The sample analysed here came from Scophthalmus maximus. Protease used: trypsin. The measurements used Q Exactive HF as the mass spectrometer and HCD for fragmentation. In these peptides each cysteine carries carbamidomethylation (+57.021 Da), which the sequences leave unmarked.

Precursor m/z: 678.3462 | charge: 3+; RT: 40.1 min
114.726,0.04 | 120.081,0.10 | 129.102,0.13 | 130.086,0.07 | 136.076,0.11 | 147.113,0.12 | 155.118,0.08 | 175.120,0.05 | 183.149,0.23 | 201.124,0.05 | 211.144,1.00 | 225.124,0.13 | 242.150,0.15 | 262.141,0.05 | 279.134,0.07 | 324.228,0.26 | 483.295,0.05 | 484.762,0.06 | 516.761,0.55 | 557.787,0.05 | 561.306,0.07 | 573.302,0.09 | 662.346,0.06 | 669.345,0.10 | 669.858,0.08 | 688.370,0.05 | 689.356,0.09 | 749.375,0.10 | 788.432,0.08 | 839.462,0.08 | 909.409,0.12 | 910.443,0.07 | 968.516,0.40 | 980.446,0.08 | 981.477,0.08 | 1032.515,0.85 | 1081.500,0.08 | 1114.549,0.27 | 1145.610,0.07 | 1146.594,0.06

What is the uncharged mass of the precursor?
Neutral mass: 2032.017 Da; formula: (m/z − 1.00728) × 3.

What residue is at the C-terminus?
K, that is, lysine.

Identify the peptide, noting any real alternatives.
LQQLVQELTACSTGTQQK, confident, 99%

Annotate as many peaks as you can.
b2 242.15, y1-H2O 129.10, b2-NH3 225.12, y1 147.11, y8 909.41, y7 749.38, y9 980.45, b7 839.46, y10 1081.50, y1-NH3 130.09, y6 662.35, b4 483.30

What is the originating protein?
Dehydrogenase/reductase SDR family member 7B (dhrs7b, A0A8D3E2C7), residues 74 to 91.